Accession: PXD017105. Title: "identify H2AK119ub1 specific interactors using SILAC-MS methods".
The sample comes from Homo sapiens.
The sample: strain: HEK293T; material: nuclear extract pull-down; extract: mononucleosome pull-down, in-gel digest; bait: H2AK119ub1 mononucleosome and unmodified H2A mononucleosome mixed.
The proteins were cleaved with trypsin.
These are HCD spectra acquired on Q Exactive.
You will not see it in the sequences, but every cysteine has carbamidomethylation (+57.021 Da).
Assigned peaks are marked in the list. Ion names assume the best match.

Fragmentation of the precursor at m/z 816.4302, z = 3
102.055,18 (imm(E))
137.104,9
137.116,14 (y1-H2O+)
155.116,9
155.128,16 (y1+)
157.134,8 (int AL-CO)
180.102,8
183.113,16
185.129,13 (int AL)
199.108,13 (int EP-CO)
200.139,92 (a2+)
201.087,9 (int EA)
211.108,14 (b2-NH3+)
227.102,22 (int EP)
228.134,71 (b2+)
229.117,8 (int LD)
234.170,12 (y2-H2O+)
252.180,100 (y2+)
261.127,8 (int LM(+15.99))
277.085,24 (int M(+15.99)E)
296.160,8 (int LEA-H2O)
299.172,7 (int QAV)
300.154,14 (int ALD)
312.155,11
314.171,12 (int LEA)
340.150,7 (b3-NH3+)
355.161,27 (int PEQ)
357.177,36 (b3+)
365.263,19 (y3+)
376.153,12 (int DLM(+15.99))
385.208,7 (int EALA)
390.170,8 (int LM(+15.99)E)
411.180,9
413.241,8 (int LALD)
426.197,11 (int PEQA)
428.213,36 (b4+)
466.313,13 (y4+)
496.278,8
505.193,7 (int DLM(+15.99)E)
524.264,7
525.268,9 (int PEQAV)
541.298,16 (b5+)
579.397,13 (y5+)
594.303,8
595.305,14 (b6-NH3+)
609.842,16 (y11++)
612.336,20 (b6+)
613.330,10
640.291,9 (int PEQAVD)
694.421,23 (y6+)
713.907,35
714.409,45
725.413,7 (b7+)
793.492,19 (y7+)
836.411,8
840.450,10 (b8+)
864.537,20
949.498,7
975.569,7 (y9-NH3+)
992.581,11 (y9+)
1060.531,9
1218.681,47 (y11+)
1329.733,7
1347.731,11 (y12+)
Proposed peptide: NLEALALDLM(+15.99)EPEQAVDLTLPK(+8.01), almost certain
Molecular formula: C101[13C]6H179N23[15N]2O37S
Backbone bonds with an ion: 17 of 21
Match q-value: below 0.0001
Organism: Homo sapiens
Neutral mass: 2446.269 Da
Residues whose order the peaks leave open: N1-L2, L9-M10, P12-E13, Q14-A15